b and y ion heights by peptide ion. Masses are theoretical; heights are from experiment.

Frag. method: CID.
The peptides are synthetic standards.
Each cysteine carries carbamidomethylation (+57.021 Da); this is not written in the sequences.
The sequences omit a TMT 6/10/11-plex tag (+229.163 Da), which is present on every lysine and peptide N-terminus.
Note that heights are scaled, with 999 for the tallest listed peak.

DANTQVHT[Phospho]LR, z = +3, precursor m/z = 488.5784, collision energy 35
```
288.20 20 [y(2)+]
467.73 999 [y(7)++]
530.28 10 [b(3)+]
588.77 10 [b(8)++]
606.28 10 [y(4)+]
705.34 10 [y(5)+]
759.38 10 [b(5)+]
```

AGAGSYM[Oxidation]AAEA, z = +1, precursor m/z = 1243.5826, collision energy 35
```
358.23 11 [b(2)+]
429.27 45 [b(3)+]
486.29 79 [b(4)+]
573.32 213 [b(5)+]
671.27 11 [y(6)+]
736.38 460 [b(6)+]
815.32 22 [y(8)+]
883.42 281 [b(7)+]
886.36 11 [y(9)+]
943.38 79 [y(10)+]
954.46 427 [b(8)+]
1025.49 584 [b(9)+]
1154.53 999 [b(10)+]
```

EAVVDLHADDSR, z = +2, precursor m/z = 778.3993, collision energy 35
```
262.15 380 [y(2)+]
359.21 130 [b(1)+]
377.18 160 [y(3)+]
430.25 430 [b(2)+]
492.20 20 [y(4)+]
497.28 40 [b(7)++]
529.32 220 [b(3)+]
532.80 20 [b(8)++]
563.24 50 [y(5)+]
590.31 40 [b(9)++]
599.30 30 [y(11)++]
628.39 140 [b(4)+]
647.83 90 [b(10)++]
691.34 50 [b(11)++]
700.30 450 [y(6)+]
743.41 999 [b(5)+]
813.38 909 [y(7)+]
856.50 150 [b(6)+]
928.41 130 [y(8)+]
993.56 100 [b(7)+]
1027.48 170 [y(9)+]
1064.59 40 [b(8)+]
1126.55 559 [y(10)+]
1179.62 210 [b(9)+]
1197.59 150 [y(11)+]
1294.65 460 [b(10)+]
1381.68 60 [b(11)+]
```

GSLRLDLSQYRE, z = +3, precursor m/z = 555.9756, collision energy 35
```
287.19 60 [b(1)+]
304.16 20 [y(2)+]
322.21 110 [b(4)++]
374.22 50 [b(2)+]
378.75 30 [b(5)++]
398.20 20 [y(6)++]
436.26 999 [b(6)++]
467.22 70 [y(3)+]
487.31 100 [b(3)+]
492.81 100 [b(7)++]
512.26 60 [y(8)++]
536.32 280 [b(8)++]
590.31 20 [y(9)++]
595.28 80 [y(4)+]
600.35 410 [b(9)++]
646.85 20 [y(10)++]
682.32 470 [y(5)+]
690.37 120 [y(11)++]
756.49 400 [b(5)+]
759.93 20 [b(11)++]
795.40 599 [y(6)+]
910.43 60 [y(7)+]
1023.51 40 [y(8)+]
```

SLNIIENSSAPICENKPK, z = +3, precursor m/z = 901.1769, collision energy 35
```
317.20 98 [b(1)+]
376.28 176 [y(1)+]
415.80 39 [y(3)++]
430.29 118 [b(2)+]
472.82 59 [y(4)++]
473.33 999 [y(2)+]
537.34 59 [y(5)++]
544.33 470 [b(3)+]
617.35 313 [y(6)++]
657.41 725 [b(4)+]
673.90 59 [y(7)++]
757.94 20 [y(9)++]
770.50 685 [b(5)+]
830.59 137 [y(3)+]
844.97 196 [y(11)++]
902.00 20 [y(12)++]
944.63 196 [y(4)+]
966.52 372 [y(13)++]
1013.58 196 [b(7)+]
1023.06 529 [y(14)++]
1073.67 157 [y(5)+]
1079.60 196 [y(15)++]
1100.61 235 [b(8)+]
1115.10 509 [b(16)++]
1136.62 118 [y(16)++]
1187.65 176 [b(9)+]
1193.16 39 [y(17)++]
1233.70 274 [y(6)+]
1258.68 450 [b(10)+]
1346.79 59 [y(7)+]
1443.84 490 [y(8)+]
1468.82 78 [b(12)+]
1514.88 59 [y(9)+]
1601.91 39 [y(10)+]
1628.85 39 [b(13)+]
1757.89 78 [b(14)+]
1802.98 20 [y(12)+]
1871.94 39 [b(15)+]
```

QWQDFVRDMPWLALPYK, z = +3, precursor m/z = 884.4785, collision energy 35
```
318.70 21 [y(3)++]
358.23 42 [b(1)+]
376.28 208 [y(1)+]
539.34 62 [y(2)+]
544.31 42 [b(2)+]
595.32 21 [b(7)++]
636.39 999 [y(3)+]
652.83 395 [b(8)++]
672.37 42 [b(3)+]
674.39 208 [y(9)++]
718.35 104 [b(9)++]
749.48 354 [y(4)+]
766.88 83 [b(10)++]
787.39 395 [b(4)+]
809.95 42 [y(11)++]
820.51 229 [y(5)+]
859.92 146 [b(11)++]
916.46 333 [b(12)++]
933.60 666 [y(6)+]
934.46 125 [b(5)+]
951.98 479 [b(13)++]
990.53 62 [y(14)++]
1008.52 916 [b(14)++]
1033.53 42 [b(6)+]
1054.56 83 [y(15)++]
1057.05 21 [b(15)++]
1119.68 42 [y(7)+]
1138.58 83 [b(16)++]
1147.60 187 [y(16)++]
1216.73 62 [y(8)+]
1304.66 42 [b(8)+]
1347.77 62 [y(9)+]
1435.70 42 [b(9)+]
```

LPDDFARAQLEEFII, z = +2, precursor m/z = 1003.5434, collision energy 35
```
343.25 130 [b(1)+]
522.79 10 [b(7)++]
555.33 180 [b(3)+]
622.34 30 [b(9)++]
670.36 360 [b(4)+]
678.88 40 [b(10)++]
743.40 210 [b(11)++]
783.89 20 [y(13)++]
807.92 500 [b(12)++]
817.43 30 [b(5)+]
832.42 30 [y(14)++]
881.45 909 [b(13)++]
888.47 50 [b(6)+]
891.48 20 [y(7)+]
938.00 999 [b(14)++]
962.52 10 [y(8)+]
1044.57 20 [b(7)+]
1115.60 20 [b(8)+]
1118.62 10 [y(9)+]
1189.66 20 [y(10)+]
1243.66 20 [b(9)+]
1336.73 320 [y(11)+]
1356.75 20 [b(10)+]
1451.75 160 [y(12)+]
1485.79 20 [b(11)+]
1566.78 10 [y(13)+]
1614.83 20 [b(12)+]
1663.83 300 [y(14)+]
```

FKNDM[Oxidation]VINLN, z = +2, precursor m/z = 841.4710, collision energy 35
```
360.19 20 [y(3)+]
377.24 10 [b(1)+]
473.27 20 [y(4)+]
555.80 60 [b(5)++]
605.34 180 [b(6)++]
653.36 10 [y(9)++]
661.88 250 [b(7)++]
718.90 500 [b(8)++]
719.38 330 [y(6)+]
734.50 40 [b(2)+]
775.44 999 [b(9)++]
834.40 20 [y(7)+]
848.54 10 [b(3)+]
963.57 200 [b(4)+]
1110.60 20 [b(5)+]
1209.67 30 [b(6)+]
1322.75 50 [b(7)+]
1436.80 10 [b(8)+]
```